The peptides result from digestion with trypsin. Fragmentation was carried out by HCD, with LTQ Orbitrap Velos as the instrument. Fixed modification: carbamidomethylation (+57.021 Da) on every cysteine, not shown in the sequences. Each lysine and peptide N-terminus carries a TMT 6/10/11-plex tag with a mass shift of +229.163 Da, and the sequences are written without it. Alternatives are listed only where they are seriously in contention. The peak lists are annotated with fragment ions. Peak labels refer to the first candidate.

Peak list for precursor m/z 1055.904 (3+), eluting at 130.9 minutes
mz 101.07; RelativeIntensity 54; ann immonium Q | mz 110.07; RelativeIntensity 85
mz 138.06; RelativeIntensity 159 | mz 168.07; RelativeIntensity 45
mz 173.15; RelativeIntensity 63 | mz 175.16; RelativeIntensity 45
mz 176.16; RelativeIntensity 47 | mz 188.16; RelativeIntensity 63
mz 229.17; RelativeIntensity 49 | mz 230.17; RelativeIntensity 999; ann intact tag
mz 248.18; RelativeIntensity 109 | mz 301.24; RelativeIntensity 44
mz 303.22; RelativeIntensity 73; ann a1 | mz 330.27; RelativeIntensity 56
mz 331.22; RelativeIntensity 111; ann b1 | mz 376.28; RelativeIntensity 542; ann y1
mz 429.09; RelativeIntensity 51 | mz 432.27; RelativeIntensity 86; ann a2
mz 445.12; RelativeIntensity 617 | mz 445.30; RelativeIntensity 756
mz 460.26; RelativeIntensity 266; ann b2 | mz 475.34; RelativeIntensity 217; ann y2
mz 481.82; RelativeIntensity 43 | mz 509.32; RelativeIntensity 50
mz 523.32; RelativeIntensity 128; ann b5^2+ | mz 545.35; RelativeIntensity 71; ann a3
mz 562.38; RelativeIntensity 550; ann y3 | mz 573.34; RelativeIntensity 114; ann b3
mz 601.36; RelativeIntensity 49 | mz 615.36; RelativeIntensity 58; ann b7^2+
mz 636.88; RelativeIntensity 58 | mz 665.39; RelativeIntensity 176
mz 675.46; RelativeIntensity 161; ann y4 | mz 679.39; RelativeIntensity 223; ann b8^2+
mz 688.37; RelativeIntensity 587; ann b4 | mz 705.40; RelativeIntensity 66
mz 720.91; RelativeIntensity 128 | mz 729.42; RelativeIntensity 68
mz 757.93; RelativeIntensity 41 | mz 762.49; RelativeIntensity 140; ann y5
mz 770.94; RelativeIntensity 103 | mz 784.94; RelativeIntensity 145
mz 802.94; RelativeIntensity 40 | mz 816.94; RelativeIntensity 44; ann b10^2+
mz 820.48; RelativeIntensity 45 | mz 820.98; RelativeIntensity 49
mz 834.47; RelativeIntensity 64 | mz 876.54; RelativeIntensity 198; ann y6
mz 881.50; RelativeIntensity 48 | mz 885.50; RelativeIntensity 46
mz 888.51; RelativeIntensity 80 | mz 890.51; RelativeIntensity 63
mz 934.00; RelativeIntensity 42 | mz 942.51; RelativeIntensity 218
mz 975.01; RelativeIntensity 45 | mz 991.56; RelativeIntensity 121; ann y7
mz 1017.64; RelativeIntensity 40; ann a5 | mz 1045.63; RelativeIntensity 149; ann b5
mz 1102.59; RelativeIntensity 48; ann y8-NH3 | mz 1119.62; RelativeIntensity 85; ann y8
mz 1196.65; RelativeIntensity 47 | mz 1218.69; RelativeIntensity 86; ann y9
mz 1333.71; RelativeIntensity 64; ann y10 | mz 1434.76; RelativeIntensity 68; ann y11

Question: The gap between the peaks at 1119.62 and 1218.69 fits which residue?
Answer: Observed difference: 99.07. Matching residue: valine (V). Residue mass: 99.07.

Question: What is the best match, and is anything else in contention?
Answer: TEIDKPSQM[Oxidation]QVTDVQDNSISVK (confident)

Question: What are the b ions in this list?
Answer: b1, b2, b3, b4, b5, b7, b8 and b10.

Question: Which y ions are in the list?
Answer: y1, y2, y3, y4, y5, y6, y7, y8, y9, y10 and y11.

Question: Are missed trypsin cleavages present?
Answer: No, none.